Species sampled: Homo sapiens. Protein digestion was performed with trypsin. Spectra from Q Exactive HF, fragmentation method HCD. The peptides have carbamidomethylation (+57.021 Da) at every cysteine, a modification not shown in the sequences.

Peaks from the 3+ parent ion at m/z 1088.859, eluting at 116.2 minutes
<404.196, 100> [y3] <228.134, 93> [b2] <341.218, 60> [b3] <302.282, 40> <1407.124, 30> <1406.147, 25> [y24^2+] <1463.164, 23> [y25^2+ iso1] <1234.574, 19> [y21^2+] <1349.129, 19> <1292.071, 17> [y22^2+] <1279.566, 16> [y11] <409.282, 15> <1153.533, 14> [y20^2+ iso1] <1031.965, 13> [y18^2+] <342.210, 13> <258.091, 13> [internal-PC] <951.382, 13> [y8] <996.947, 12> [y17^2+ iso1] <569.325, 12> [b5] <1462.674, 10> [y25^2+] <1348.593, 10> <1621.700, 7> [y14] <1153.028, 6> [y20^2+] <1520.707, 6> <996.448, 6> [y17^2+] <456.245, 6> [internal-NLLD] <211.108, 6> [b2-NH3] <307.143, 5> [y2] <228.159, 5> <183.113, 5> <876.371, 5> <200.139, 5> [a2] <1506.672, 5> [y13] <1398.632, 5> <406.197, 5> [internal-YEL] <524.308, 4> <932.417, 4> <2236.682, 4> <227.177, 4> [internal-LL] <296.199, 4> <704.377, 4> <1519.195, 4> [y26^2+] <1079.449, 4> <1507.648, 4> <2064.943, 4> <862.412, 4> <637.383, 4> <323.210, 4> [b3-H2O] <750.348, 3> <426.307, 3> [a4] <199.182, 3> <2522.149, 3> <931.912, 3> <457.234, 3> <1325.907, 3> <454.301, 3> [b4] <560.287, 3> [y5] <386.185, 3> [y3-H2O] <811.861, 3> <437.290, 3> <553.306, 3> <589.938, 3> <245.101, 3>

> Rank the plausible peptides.
LNLLDLDYELAEQLDNIAEKACCGVPCK, 99%

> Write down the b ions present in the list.
b2, b3, b4 and b5.

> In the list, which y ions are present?
y2, y3, y5, y8, y11, y13, y14, y17, y18, y20, y21, y22, y24, y25 and y26.

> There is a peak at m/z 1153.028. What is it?
m/z 1153.028 is due to y20^2+, that is, the last 20 residues (ELAEQLDNIAEKACCGVPCK), charge 2+.

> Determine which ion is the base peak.
The peak at m/z 404.196 is assigned to y3, which represents the last 3 residues (PCK), charge 1+.